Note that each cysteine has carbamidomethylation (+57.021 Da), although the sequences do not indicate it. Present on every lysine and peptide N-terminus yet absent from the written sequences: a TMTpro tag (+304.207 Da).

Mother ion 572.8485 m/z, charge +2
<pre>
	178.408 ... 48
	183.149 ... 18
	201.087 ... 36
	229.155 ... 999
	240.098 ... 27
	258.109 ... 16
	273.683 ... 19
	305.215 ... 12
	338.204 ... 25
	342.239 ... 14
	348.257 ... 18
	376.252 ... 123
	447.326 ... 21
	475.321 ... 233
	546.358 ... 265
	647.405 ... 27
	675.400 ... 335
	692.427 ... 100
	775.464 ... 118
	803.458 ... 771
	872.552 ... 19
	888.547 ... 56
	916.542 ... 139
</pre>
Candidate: AVAEQIPL
Reliability: 0.99
Close rivals: nothing close
Calculated monoisotopic mass: 1143.6824 Da; Share of listed intensity explained: 93%; Bonds covered: 6 of 7; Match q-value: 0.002
Assigned peaks:
<pre>
	178.408 ... 48 = ?
	183.149 ... 18 = ?
	201.087 ... 36 = internal-AE
	229.155 ... 999 = y2
	240.098 ... 27 = internal-EQ-18
	258.109 ... 16 = internal-EQ
	273.683 ... 19 = ?
	305.215 ... 12 = intact tag
	338.204 ... 25 = ?
	342.239 ... 14 = y3
	348.257 ... 18 = a1
	376.252 ... 123 = b1
	447.326 ... 21 = a2
	475.321 ... 233 = b2
	546.358 ... 265 = b3
	647.405 ... 27 = a4
	675.400 ... 335 = b4
	692.427 ... 100 = ?
	775.464 ... 118 = a5
	803.458 ... 771 = b5
	872.552 ... 19 = ?
	888.547 ... 56 = a6
	916.542 ... 139 = b6
</pre>

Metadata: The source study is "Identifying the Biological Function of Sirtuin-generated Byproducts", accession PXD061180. The sample was prepared from Homo sapiens. The proteins had been digested by trypsin. Spectra from Orbitrap Fusion Lumos, fragmentation method HCD.